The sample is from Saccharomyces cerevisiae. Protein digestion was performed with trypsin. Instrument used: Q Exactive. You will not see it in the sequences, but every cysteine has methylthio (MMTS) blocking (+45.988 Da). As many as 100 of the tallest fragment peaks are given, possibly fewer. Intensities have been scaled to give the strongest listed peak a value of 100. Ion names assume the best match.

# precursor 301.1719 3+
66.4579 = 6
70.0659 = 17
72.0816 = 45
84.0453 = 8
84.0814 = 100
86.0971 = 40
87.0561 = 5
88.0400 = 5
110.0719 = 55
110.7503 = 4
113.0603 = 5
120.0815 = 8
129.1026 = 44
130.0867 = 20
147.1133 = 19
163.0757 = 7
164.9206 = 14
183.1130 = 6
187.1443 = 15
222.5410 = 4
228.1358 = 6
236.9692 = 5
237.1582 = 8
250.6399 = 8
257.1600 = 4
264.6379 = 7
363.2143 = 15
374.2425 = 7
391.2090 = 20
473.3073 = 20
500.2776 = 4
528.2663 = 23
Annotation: 147.1133 (y1 +K); 374.2425 (y3 +VQ); 391.2090 (b3 +RSF); 528.2663 (b4 +H); 264.6379 (b4²⁺); 129.1026 (y1-H2O); 130.0867 (y1-NH3); 257.1600 (y2-H2O); 363.2143 (a3); 500.2776 (a4); 72.0816 (immonium V); 84.0453 (immonium Q-NH3); 84.0814 (immonium K-NH3); 110.0719 (immonium H); 120.0815 (immonium F)
Proposed peptide: RSFHVQK
Confidence: more likely than not, 80%
Neutral mass: 900.494 Da